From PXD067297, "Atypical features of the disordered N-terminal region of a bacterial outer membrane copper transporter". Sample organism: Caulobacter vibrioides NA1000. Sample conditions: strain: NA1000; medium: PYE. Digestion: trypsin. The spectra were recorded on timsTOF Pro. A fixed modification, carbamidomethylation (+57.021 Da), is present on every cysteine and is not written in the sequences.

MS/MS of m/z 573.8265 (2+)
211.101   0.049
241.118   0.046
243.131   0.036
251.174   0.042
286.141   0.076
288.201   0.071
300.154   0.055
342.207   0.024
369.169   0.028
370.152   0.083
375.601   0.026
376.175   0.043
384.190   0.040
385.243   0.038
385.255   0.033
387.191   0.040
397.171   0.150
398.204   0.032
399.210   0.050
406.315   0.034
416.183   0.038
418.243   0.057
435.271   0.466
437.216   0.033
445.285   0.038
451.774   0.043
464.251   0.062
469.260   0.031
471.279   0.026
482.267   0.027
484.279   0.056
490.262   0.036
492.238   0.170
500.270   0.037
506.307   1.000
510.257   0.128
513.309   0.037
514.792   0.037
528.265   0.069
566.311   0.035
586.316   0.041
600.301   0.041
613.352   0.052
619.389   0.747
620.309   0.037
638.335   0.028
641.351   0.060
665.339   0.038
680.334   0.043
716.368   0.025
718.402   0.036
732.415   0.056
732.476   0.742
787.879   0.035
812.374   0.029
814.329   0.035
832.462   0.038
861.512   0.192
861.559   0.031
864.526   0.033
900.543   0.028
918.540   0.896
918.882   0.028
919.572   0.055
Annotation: y_2 (288.201) | y_3 (435.271) | y_4 (506.307) | y_5 (619.389) | y_6 (732.476) | y_7 (861.512) | y_8 (918.540) | b_3 (286.141) | b_5 (528.265) | b_6 (641.351) | y_3-NH3 (418.243) | b_4-H2O (397.171) | b_5-H2O (510.257) | a_5 (500.270) | a_6 (613.352) | internal-EL (243.131) | internal-GEL (300.154)
Proposed peptide: EVGELLAFLR (confidence 0.99)
PTMs: none
Elemental formula: C53H87N13O15
Calculated mass: 1145.6445 Da
Precursor mass error: -5.2 ppm
Backbone bonds with an ion: 7 of 9